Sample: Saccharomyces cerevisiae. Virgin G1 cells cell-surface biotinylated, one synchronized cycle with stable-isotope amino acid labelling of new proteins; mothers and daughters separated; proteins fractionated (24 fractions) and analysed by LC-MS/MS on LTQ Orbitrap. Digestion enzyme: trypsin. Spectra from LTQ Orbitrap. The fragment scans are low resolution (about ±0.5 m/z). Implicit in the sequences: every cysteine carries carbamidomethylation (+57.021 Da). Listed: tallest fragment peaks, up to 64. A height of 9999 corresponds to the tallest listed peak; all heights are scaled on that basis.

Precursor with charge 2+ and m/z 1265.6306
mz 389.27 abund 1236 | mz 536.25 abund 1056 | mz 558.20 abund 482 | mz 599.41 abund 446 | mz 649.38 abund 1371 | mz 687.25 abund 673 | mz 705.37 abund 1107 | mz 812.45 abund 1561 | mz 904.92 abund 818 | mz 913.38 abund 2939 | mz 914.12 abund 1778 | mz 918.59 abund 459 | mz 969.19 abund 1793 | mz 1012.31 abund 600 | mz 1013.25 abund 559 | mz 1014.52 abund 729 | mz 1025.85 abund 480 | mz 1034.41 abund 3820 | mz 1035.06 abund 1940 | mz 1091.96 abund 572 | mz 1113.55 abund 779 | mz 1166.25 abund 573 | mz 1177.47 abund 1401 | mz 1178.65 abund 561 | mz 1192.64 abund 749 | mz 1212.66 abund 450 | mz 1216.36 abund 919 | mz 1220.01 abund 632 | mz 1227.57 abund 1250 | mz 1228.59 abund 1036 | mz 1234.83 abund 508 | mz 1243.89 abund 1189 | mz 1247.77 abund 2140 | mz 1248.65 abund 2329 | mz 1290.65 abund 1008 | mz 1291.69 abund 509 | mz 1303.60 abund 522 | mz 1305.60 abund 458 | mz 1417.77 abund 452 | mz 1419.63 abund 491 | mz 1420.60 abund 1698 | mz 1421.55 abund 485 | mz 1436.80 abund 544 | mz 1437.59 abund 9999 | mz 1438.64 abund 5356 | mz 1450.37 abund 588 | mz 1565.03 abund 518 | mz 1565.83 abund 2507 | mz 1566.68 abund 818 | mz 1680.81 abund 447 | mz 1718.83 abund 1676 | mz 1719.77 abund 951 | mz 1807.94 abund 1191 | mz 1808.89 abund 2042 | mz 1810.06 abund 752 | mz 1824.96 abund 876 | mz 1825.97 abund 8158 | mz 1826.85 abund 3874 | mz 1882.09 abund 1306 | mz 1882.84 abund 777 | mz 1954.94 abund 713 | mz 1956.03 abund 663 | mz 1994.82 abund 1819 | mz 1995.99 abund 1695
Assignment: VTFDIEPYKPINTSLYLCDNK
P(correct): 0.99
Modified residues: only the fixed ones; Monoisotopic mass: 2529.2461 Da; Error: +0.2 ppm; Intensity explained: 70%; Backbone bonds with an ion: 14 of 20; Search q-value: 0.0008; Species: Saccharomyces cerevisiae; Measured neutral mass: 2529.247 Da; Stretches of unproven order: T2-F3, P7-Y8, P10-I11, S14-L15, C18-N20
Peak identities: y4 (536.25); b5-H2O (558.20); y5 (649.38); b6-H2O (687.25); b6 (705.37); y6 (812.45); y15++ (913.38); y16-H2O++ (969.19); y8 (1012.31); y17++ (1034.41); y18++ (1091.96); y9 (1113.55); b20++ (1192.64); y20++ (1216.36); y10 (1227.57); y10 M+1 (1228.59); b11 (1303.60); b12 (1417.77); y12-H2O (1419.63); y12-NH3 (1420.60); y12-NH3 M+1 (1421.55); y12 (1437.59); y12 M+1 (1438.64); y13 (1565.83); y13 M+1 (1566.68); b15 (1718.83); b15 M+1 (1719.77); y15-H2O (1807.94); y15-NH3 (1808.89); y15-NH3 M+1 (1810.06); y15 (1825.97); y15 M+1 (1826.85); b16 (1882.09); y16 (1954.94); y16 M+1 (1956.03)